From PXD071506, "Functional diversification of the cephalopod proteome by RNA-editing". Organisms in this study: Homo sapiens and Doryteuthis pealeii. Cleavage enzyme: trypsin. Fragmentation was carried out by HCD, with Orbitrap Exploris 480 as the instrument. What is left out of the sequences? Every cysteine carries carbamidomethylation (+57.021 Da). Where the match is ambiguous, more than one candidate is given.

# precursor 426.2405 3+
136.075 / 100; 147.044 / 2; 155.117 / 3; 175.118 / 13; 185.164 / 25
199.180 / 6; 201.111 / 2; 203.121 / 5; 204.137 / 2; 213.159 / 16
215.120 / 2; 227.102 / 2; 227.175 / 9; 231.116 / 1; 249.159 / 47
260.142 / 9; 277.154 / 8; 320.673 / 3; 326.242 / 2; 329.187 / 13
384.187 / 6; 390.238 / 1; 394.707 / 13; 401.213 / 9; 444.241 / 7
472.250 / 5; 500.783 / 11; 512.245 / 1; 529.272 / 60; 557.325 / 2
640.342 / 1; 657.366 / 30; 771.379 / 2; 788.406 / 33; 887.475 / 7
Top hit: YILVMKGAPER - 0.90; or YLLVMKGAPER - 0.05
Leucine and isoleucine cannot be told apart here.
Monoisotopic mass: 1275.7009 Da; Neutral mass: 1275.700 Da; Residues the ladder does not order: P9-E10
Marked peaks, assuming the first: 136.075 Imm-Y; 175.118 y1; 185.164 internal-LV-CO; 199.180 internal-IL-CO; 201.111 y3^2; 203.121 internal-VM-CO; 213.159 internal-LV; 227.102 internal-PE; 227.175 internal-IL; 231.116 internal-VM; 249.159 a2; 260.142 internal-MK; 277.154 b2; 320.673 y6-NH3^2; 326.242 internal-ILV; 329.187 y6^2; 384.187 y3-NH3; 390.238 b3; 394.707 y7^2; 401.213 y3; 444.241 y8^2; 472.250 y4; 500.783 y9^2; 512.245 y5-NH3; 529.272 y5; 557.325 y10^2; 640.342 y6-NH3; 657.366 y6; 771.379 y7-NH3; 788.406 y7; 887.475 y8